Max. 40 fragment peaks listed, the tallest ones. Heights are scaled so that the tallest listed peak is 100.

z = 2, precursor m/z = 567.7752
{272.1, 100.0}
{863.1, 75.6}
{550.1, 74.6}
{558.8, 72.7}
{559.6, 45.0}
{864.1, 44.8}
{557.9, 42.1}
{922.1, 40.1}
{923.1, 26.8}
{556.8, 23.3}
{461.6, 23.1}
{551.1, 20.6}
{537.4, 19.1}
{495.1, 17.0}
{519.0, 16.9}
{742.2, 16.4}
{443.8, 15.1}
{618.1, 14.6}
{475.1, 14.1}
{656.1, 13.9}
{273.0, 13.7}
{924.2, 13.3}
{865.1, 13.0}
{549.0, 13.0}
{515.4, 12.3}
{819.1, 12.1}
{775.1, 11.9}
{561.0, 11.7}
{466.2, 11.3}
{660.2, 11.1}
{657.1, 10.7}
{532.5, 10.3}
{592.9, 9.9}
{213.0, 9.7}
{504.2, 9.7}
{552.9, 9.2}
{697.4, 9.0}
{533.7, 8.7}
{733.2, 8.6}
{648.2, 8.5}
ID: VLFDESGDPR 99%
Calculated mass: 1133.5353 Da; Precursor mass error: +0.5 ppm; Intensity explained: 48%; Backbone bonds with an ion: 5 of 9; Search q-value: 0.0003; Observed mass: 1133.536 Da; Order taken from the database: V1-L2, E5-S6, G7-D8, P9-R10
Ions assigned:
- b2, 213.0
- y2, 272.1
- y4, 443.8
- y8²⁺, 461.6
- b4, 475.1
- precursor-H2O²⁺, 558.8
- y6, 660.2
- y7, 775.1
- b8, 863.1
- b8+i, 864.1
- y8, 922.1
- y8+i, 923.1

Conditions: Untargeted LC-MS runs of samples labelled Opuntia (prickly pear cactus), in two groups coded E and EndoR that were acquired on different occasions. Enzyme used for proteolysis: trypsin. Ions fragmented via CID. Fragment m/z values are accurate only to about 0.5.